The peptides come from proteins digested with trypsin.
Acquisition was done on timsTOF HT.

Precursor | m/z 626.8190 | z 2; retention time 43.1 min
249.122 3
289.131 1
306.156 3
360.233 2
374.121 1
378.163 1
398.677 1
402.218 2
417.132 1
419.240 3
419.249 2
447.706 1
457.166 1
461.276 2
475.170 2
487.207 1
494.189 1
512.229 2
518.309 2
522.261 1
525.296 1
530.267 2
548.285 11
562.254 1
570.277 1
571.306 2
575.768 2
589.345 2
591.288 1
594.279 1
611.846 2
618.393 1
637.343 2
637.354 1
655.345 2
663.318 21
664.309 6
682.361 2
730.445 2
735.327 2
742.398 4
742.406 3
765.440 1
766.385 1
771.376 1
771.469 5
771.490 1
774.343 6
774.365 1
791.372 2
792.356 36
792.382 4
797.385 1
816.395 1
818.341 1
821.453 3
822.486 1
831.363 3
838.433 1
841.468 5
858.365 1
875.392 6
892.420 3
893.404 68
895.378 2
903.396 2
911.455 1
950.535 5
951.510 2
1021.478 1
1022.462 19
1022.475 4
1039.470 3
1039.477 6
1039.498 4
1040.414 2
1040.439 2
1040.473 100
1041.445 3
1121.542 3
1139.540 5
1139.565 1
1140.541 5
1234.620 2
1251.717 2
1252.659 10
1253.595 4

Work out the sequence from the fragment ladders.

Precursor m/z = 626.8190, charge = 2+, neutral mass = 1251.623 Da.

Starting from water plus a proton (19.018), the y series reads from the C-terminus:
y2 306.156: +287.138 = a gap (could be M + R, or T + W, in either order)
y3 419.240: +113.084 = L/I
y4 548.285: +129.045 = E
y5 663.318: +115.033 = D
y6 792.356: +129.038 = maybe E
y7 893.404: +101.048 = T
y8 1040.473: +147.069 = F
y9 1139.540: +99.067 = V
MH+ minus the last y ion: 113.09 = L/I

b ions: N-terminus first, starting mass one proton (1.007):
b 360.233: +359.226 = an unresolved gap
b 461.276: +101.043 = T

The steps fix LVFT<129.038>DEL<287.138>, where a mass stands for residues that they leave open. Any L could be I.

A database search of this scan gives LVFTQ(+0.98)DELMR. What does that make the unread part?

Q(+0.98) weighs 129.043, for the gap of 129.038.
MR weighs 287.142, for the gap of 287.138.
Whole peptide: calculated 1251.617 Da, measured 1251.623.

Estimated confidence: 99%
Interpreted peaks: y2 306.156 | y3 419.240 | y4 548.285 | y5 663.318 | y6 792.356 | y7 893.404 | y8 1040.473 | y9 1139.540 | y9^2+ 570.277 | b3 360.233 | b4 461.276 | y2-NH3 289.131 | y3-NH3 402.218 | y4-H2O 530.267 | y6-H2O 774.343 | y7-H2O 875.392 | y8-H2O 1022.462 | y8-NH3^2+ 512.229 | y9-H2O 1121.542 | internal FT 249.122 | internal Q(+0.98)DE 374.121 | internal FTQ(+0.98) 378.163 | internal TQ(+0.98)DE 475.170 | internal Q(+0.98)DEL 487.207 | y9 M+1 1140.541